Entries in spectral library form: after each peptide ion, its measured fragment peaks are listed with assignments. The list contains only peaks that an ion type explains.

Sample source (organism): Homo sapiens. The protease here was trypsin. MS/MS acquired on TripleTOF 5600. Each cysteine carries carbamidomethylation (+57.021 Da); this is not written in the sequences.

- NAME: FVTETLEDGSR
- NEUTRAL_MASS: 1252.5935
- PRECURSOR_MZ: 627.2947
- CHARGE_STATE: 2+
247.143 ... 15 = b(2), 319.173 ... 32 = y(3), 348.191 ... 8 = b(3), 417.172 ... 5 = y(4)-NH3, 504.232 ... 6 = y(9)(2+), 618.293 ... 7 = parent-H2O(2+)
777.388 ... 16 = y(7), 888.392 ... 13 = y(8)-H2O, 906.419 ... 10 = y(8), 1007.457 ... 100 = y(9), 1106.521 ... 8 = y(10)
How sure: confident

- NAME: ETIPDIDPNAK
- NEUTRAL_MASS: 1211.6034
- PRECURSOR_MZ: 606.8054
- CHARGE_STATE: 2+
86.098 ... 26 = imm. L/I, 129.102 ... 9 = y(1)-H2O, 203.102 ... 12 = a(2), 213.088 ... 53 = b(2)-H2O, 231.098 ... 32 = b(2), 326.170 ... 30 = b(3)-H2O
412.227 ... 10 = y(4)-NH3, 429.250 ... 100 = y(4), 435.225 ... 36 = y(8)(2+), 544.271 ... 24 = y(5), 598.298 ... 14 = parent-NH3(2+), 657.361 ... 18 = y(6)
772.391 ... 16 = y(7), 869.429 ... 57 = y(8)
How sure: confident